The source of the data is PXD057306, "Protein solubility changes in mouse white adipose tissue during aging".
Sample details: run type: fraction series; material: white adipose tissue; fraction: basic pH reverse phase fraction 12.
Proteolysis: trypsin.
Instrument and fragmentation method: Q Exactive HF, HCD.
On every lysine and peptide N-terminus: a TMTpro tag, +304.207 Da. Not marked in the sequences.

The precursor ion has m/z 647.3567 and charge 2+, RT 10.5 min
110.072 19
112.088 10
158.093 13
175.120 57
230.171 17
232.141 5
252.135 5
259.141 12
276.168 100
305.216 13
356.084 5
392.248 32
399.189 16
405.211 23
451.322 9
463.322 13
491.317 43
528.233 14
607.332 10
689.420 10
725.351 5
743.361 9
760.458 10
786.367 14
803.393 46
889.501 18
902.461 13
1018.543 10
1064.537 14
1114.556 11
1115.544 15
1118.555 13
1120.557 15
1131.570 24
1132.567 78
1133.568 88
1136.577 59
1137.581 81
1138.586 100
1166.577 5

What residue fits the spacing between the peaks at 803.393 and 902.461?
Gap of 99.068 observed, consistent with residue mass 99.068 for valine (V).

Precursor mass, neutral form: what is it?
Multiplying (m/z − 1.00728) by 2 gives a neutral mass of 1292.699 Da.

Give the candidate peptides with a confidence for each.
* SVPTAEETR | 0.99

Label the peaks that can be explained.
mz,ion
276.168,y2
175.120,y1
803.393,y7
491.317,b2
392.248,b1
405.211,y3
889.501,b6
399.189,int. PTAE
786.367,y7-NH3
528.233,int. PTAEE
305.216,cleaved tag
902.461,y8
463.322,a2
158.093,y1-NH3
259.141,y2-NH3
689.420,b4
112.088,immonium R-NH3
760.458,b5
1018.543,b7

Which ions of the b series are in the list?
b1, b2, b4, b5, b6 and b7.

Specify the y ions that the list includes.
y1, y2, y3, y7 and y8.

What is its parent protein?
Alpha-2-antiplasmin (Serpinf2, Q61247), residues 72 to 80.

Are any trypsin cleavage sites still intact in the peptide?
No.